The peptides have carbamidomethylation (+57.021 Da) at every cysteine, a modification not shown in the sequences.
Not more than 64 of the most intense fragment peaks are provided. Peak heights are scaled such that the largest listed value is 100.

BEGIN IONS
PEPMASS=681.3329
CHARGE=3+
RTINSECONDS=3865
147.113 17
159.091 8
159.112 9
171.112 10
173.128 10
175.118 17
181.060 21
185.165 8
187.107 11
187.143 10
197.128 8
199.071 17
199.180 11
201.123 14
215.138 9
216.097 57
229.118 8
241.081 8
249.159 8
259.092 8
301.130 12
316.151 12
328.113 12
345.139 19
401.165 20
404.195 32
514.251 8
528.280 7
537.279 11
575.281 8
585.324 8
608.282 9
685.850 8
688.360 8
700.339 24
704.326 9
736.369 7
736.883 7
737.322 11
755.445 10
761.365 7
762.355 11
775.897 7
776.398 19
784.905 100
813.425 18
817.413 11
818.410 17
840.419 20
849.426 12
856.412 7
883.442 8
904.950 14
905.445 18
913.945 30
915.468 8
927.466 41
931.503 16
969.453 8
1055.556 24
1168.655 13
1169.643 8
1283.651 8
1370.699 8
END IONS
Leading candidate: SQEEPTSDIKNLYNTFR
ID confidence: secure
Lower-ranked matches: none
Mods: none | Precursor error: +0.8 ppm | Intensity explained: 62% | Backbone bonds with an ion: 12 of 16 | From protein: G domain-containing protein (107980959, A0A7M7J2Y3) | Taxon: Nasonia vitripennis | Order taken from the database: S1-Q2, S7-D8, N14-F16
Fragment matches:
mz,ion
175.118,y1
537.279,y4
700.339,y5
813.425,y6
927.466,y7
1055.556,y8
528.280,y8++
1168.655,y9
1370.699,y11
685.850,y11++
736.369,y12++
784.905,y13++
849.426,y14++
913.945,y15++
216.097,b2
345.139,b3
775.897,y13-H2O++
776.398,y13-NH3++
840.419,y14-H2O++
904.950,y15-H2O++
969.453,y16-NH3++
199.071,b2-NH3
328.113,b3-NH3
201.123,int(DI-CO)
229.118,int(DI)
241.081,int(EE-H2O)
259.092,int(EE)
316.151,int(SDI)
401.165,int(PTSD)
514.251,int(PTSDI)
905.445,y15-H2O++ isotope

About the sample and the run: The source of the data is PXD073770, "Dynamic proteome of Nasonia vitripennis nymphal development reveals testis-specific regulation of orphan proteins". The sample analysed here came from Nasonia vitripennis. The peptides result from digestion with trypsin. Instrument | Q Exactive HF.